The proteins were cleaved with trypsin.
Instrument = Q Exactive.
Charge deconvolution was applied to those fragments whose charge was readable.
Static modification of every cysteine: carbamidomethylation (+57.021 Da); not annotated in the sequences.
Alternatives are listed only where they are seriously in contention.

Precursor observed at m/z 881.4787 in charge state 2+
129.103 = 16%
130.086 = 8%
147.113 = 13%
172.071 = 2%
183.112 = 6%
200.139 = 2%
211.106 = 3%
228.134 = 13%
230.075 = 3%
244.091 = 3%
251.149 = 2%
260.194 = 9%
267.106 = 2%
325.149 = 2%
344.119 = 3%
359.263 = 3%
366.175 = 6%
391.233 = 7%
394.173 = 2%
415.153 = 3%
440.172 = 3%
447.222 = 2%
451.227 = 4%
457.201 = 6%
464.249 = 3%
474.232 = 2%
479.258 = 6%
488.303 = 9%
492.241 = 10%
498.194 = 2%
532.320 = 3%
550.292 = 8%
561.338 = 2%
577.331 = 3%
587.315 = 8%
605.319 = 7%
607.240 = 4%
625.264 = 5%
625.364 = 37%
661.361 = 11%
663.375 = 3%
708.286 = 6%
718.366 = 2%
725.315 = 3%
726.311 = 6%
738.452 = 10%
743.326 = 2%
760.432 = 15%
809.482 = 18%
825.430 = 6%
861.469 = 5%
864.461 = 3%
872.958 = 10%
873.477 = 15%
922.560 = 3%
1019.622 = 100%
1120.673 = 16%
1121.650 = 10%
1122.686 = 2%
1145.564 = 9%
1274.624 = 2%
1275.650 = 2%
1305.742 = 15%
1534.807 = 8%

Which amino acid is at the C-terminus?
Residue: lysine (K).

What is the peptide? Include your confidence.
* LNGGDGQTPIAIHEVIK	secure, 99%

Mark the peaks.
129.103 is y1-H2O, 130.086 is y1-NH3, 147.113 is y1, 172.071 is internal NG, 200.139 is a2, 211.106 is b2-NH3, 228.134 is b2, 230.075 is internal GGD, 251.149 is internal IH, 260.194 is y2, 267.106 is internal HE, 325.149 is b4-NH3, 344.119 is internal NGGD, 359.263 is y3, 366.175 is internal HEV, 440.172 is b5-NH3, 451.227 is internal AIHE, 457.201 is b5, 479.258 is internal IHEV, 488.303 is y4, 532.320 is internal PIAIH, 625.264 is b7-NH3, 625.364 is y5, 661.361 is internal PIAIHE, 725.315 is b8-H2O, 726.311 is b8-NH3, 738.452 is y6, 743.326 is b8, 809.482 is y7, 872.958 is precursor-NH3²⁺, 922.560 is y8, 1019.622 is y9, 1120.673 is y10, 1274.624 is b13, 1305.742 is y12, 1534.807 is y15

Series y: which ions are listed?
y1, y2, y3, y4, y5, y6, y7, y8, y9, y10, y12 and y15.

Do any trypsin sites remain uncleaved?
None present.